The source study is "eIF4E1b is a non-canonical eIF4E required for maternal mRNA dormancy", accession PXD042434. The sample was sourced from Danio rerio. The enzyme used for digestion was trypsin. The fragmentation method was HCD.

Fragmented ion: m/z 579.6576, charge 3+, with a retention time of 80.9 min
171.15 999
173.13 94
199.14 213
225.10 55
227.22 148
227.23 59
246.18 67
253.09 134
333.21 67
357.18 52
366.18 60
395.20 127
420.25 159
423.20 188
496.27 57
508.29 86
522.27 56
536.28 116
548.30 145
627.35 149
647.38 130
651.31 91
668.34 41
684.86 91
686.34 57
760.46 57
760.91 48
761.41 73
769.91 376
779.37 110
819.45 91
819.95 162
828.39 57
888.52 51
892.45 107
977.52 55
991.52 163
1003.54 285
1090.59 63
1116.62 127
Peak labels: 171.15: a2, 199.14: b2, 225.10: int(DH-CO), 246.18: y2, 253.09: int(DH), 333.21: y3, 357.18: int(IDQ), 366.18: int(IDH), 420.25: y4, 423.20: int(GIDH), 548.30: y5, 627.35: y11++, 647.38: y6, 684.86: y12++, 760.46: y7, 760.91: y14-H2O++, 761.41: y14-NH3++, 769.91: y14++, 819.45: y15++, 819.95: y15++ M+1, 888.52: y8, 977.52: b9, 1003.54: y9, 1090.59: b10, 1116.62: y10
Possible sequences:
- VVGIDHIDQLVQSSVK [0.99]
Mods: none | Molecular formula: C76H129N21O25 | Calculated mass: 1735.9468 Da | Precursor error: +2.4 ppm | Bond coverage: 13 of 15 | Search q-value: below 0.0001 | Protein's organism: Danio rerio | Measured neutral mass: 1735.951 Da | Order taken from the database: G3-I4, V15-K16